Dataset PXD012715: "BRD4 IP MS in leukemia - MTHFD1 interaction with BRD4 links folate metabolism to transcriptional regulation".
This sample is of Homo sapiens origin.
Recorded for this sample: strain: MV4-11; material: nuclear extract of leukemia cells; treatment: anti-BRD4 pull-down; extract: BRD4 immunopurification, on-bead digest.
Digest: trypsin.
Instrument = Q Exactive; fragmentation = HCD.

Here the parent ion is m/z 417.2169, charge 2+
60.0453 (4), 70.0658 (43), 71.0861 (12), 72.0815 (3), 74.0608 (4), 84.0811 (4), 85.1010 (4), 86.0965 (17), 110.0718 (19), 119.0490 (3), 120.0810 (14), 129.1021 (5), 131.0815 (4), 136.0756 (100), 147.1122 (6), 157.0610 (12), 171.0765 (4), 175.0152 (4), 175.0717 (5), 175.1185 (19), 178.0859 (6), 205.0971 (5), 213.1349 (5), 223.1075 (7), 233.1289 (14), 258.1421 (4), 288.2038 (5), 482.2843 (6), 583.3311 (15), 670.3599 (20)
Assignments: y1 at 175.1185; y2 at 288.2038; y4 at 482.2843; y5 at 583.3311; y6 at 670.3599; y4-NH3 2+ at 233.1289; a2 at 223.1075; Imm-S at 60.0453; Imm-T at 74.0608; Imm-L/I at 86.0965; Imm-H at 110.0718; Imm-Y at 136.0756
Leading candidate: YSTGHLR - 0.99
PTMs: none | Molecular formula: C36H56N12O11 | Share of listed intensity explained: 61% | Bond coverage: 5 of 6 | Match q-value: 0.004 | Measured neutral mass: 832.419 Da | Order not shown by the fragments: G4-H5